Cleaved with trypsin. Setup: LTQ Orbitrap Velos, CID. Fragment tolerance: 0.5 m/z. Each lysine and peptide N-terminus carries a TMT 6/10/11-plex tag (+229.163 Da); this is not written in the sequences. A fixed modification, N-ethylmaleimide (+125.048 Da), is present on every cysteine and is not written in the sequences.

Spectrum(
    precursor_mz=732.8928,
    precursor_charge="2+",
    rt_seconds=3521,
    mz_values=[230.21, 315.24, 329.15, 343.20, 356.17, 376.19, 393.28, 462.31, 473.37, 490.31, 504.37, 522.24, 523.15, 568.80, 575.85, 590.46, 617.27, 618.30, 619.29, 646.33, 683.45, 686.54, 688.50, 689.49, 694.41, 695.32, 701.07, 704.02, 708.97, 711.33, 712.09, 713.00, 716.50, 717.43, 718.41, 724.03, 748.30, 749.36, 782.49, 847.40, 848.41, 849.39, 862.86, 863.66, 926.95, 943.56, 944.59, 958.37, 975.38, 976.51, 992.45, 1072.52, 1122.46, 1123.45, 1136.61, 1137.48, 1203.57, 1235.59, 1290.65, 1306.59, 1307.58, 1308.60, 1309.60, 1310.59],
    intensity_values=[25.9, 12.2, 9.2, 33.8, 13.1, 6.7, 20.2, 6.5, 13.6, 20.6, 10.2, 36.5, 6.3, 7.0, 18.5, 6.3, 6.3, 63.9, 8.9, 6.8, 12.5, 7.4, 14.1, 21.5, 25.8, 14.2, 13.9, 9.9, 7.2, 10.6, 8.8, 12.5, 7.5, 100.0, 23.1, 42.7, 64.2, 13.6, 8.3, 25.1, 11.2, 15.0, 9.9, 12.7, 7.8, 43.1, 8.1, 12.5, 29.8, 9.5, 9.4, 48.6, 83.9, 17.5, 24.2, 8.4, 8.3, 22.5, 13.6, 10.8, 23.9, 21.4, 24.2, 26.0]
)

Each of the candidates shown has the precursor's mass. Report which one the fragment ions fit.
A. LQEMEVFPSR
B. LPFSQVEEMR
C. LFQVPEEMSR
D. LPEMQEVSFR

The answer is C, LFQVPEEMSR.

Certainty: 0.99
Annotated peaks:
393.28  y3
522.24  y4
748.30  y6
847.40  y7
975.38  y8
1122.46  y9
343.20  b1
490.31  b2
618.30  b3
717.43  b4
943.56  b6
1072.52  b7
1203.57  b8
1290.65  b9
376.19  y3-NH3
958.37  y8-NH3
315.24  a1
462.31  a2
590.46  a3
689.49  a4
724.03  precursor-H2O++
523.15  y4 iso1
619.29  b3 iso1
718.41  b4 iso1
749.36  y6 iso1
848.41  y7 iso1
944.59  b6 iso1
976.51  y8 iso1
1123.45  y9 iso1